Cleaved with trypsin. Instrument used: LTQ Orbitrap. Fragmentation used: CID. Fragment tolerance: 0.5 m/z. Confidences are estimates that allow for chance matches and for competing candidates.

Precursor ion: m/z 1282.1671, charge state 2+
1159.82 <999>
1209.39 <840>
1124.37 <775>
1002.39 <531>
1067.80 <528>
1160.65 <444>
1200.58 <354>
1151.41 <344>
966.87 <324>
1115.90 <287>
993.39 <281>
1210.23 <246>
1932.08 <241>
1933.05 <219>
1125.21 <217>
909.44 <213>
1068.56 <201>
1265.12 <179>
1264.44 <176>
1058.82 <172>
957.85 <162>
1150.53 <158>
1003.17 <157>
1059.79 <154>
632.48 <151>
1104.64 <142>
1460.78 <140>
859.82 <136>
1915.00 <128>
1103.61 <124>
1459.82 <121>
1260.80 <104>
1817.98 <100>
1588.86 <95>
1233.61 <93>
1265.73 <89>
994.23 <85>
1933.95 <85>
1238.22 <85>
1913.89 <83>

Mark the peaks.
ion	m/z
b20^2+	1159.82
b21^2+	1209.39
b19^2+	1124.37
b17^2+	1002.39
b18^2+	1067.80
b16^2+	966.87
b16	1932.08
b16 isotope	1933.05
y6	632.48
y10	1104.64
y13	1460.78
b16-NH3	1915.00
b9	1103.61
b12	1459.82
b13	1588.86
y11	1233.61
b16-H2O	1913.89

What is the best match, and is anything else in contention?
RPIAQWHTLQVEEEVDAMLAVK, probability 99%

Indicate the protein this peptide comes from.
Synaptotagmin-1 (Syt1, P46096), residues 399 to 420.

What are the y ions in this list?
y6, y10, y11 and y13.

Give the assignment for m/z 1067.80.
The peak at m/z 1067.80 is b18^2+: the first 18 residues (RPIAQWHTLQVEEEVDAM), charge 2+.

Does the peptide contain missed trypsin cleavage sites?
No.